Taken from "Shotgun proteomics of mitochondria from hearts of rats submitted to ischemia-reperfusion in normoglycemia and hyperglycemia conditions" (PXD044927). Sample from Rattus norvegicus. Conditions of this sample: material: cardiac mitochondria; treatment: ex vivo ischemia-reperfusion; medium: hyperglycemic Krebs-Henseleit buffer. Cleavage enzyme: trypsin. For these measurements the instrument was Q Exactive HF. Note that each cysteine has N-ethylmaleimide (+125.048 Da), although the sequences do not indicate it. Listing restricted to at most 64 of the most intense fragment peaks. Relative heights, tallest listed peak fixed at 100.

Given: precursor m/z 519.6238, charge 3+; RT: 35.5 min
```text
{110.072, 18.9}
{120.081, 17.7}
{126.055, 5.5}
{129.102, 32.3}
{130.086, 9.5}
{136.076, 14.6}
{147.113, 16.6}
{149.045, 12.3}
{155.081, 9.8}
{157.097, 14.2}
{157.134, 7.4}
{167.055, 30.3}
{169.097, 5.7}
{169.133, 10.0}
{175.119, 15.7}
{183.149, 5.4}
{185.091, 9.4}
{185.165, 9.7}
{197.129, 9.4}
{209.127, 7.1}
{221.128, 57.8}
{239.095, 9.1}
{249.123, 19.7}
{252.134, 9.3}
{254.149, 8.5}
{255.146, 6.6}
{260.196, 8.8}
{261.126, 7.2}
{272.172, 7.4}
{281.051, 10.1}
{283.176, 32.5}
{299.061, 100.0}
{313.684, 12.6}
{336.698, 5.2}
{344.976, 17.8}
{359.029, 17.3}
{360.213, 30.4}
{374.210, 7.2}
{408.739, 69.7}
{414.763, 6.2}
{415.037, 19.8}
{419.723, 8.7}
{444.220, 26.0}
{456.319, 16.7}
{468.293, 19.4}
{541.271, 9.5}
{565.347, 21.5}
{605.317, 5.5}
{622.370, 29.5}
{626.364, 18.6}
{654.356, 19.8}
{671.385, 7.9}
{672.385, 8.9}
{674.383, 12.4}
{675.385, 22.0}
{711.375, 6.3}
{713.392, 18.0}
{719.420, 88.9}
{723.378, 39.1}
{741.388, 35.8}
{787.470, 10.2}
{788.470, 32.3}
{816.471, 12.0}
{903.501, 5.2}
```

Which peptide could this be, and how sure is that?
TARDPISPPGPPVPR (confident, 99%)

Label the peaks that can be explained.
719.42 = y7, 408.74 = y8++, 723.38 = b7-H2O, 741.39 = b7, 283.18 = y5++, 360.21 = y7++, 622.37 = y6, 444.22 = b4, 565.35 = y5, 654.36 = b6, 468.29 = y4, 626.36 = a6, 713.39 = a7, 175.12 = y1, 157.10 = internal SP-CO, 816.47 = y8, 169.13 = internal PV-CO, 155.08 = b2-H2O, 541.27 = b5, 197.13 = internal PV, 185.09 = internal SP, 252.13 = internal PPG, 419.72 = b8++, 272.17 = y2, 255.15 = y2-NH3, 903.50 = y9

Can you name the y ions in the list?
y1, y2, y4, y5, y6, y7, y8 and y9.

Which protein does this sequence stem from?
Titin (Ttn, A0A8I5ZUN3), residues 15320 to 15334 (shared; other genes: 1).

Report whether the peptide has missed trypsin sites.
Uncut after R3; total 1.

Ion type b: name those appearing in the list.
b4, b5, b6, b7 and b8.